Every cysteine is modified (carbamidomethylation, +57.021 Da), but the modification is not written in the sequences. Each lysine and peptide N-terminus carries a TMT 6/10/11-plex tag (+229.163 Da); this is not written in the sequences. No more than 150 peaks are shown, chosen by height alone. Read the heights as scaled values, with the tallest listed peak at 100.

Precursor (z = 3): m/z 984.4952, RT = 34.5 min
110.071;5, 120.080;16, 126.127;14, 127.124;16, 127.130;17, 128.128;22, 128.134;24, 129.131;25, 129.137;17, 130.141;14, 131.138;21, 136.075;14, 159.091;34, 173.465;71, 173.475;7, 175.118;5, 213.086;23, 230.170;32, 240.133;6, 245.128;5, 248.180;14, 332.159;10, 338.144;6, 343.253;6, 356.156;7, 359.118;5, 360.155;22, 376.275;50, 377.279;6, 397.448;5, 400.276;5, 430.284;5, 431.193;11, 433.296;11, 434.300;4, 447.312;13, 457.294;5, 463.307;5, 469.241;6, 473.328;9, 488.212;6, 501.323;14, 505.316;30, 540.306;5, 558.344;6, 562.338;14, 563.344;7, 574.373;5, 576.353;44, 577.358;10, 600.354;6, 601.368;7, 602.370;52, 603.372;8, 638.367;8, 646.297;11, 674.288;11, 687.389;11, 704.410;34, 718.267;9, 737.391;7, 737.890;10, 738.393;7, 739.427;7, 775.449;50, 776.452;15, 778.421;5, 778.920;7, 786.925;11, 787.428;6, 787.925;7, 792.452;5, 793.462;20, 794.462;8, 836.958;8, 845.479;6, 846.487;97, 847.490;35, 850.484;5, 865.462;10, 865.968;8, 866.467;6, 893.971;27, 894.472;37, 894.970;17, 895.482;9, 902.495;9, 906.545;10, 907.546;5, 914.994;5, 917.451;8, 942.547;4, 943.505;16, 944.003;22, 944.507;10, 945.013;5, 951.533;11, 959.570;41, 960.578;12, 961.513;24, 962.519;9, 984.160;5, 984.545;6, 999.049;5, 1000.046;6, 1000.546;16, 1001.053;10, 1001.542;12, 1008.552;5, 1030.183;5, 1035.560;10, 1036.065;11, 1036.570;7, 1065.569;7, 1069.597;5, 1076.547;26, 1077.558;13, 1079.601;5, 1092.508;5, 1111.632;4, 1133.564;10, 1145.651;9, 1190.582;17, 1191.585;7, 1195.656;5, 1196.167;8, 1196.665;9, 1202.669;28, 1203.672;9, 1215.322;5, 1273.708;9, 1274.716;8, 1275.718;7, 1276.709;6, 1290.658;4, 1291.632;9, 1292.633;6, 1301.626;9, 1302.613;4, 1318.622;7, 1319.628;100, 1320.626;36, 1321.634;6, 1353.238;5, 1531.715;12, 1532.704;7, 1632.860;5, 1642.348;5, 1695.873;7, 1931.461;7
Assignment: ISATPFDDGGEPDFAGWLAAQAEK (secure)
Modified residues: only the fixed ones
Elemental formula: C128[13C]8H201N29[15N]2O42
Theoretical neutral mass: 2950.4754 Da
Precursor error: -4.0 ppm
From protein: Protein kinase domain-containing protein (CTHT_0062760, G0SE77)
Residues: 711-734
Order not fixed by the main ion series: P5-F6, P12-D13, L18-A19
Peak labels:
120.080  imm. F
126.127  tag reporter
127.124  tag reporter
127.130  tag reporter
128.128  tag reporter
128.134  tag reporter
129.131  tag reporter
129.137  tag reporter
130.141  tag reporter
131.138  tag reporter
159.091  imm. W
213.086  internal-PD
230.170  tag ion
245.128  internal-PF
343.253  b1
359.118  internal-DGGE
360.155  internal-PFD
376.275  y1
377.279  y1 iso1
430.284  b2
431.193  internal-PDFA
473.328  a3
488.212  internal-PDFAG
501.323  b3
505.316  y2
558.344  y3-H2O
574.373  a4
576.353  y3
577.358  y3 iso1
602.370  b4
603.372  b4 iso1
674.288  internal-PDFAGW
687.389  y4-NH3
704.410  y4
775.449  y5
776.452  y5 iso1
846.487  b6
847.490  b6 iso1
942.547  y7-NH3
943.505  b7-H2O
944.507  b7-H2O iso1
959.570  y7
960.578  y7 iso1
961.513  b7
962.519  b7 iso1
1076.547  b8
1077.558  b8 iso1
1133.564  b9
1145.651  y8
1190.582  b10
1191.585  b10 iso1
1202.669  y9
1203.672  y9 iso1
1273.708  y10
1274.716  y10 iso1
1291.632  a11
1292.633  a11 iso1
1301.626  b11-H2O
1319.628  b11
1320.626  b11 iso1
1321.634  b11 iso2
1531.715  b13
1632.860  y13
Likely also present: AATLHNLEPVPPLSSAVSLLPPLTEQIPNELMSAR, charge 4, m/z 984.54; its peaks: y1 175.118, y8 917.451, b8 1079.601, b10 1275.718, y15 1695.873

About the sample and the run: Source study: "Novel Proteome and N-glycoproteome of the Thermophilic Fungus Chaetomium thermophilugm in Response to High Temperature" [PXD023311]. Sample source (organism): Thermochaetoides thermophila. The sample: strain: CGMCC 3.17990; material: mycelium; medium: CCM medium; time: 3 days growth; temperature: 30, 50 and 55 °C mixed in one TMT set; fraction: 17. The digestion used trypsin. The mass spectrometer used was Q Exactive Plus, with HCD as the fragmentation method.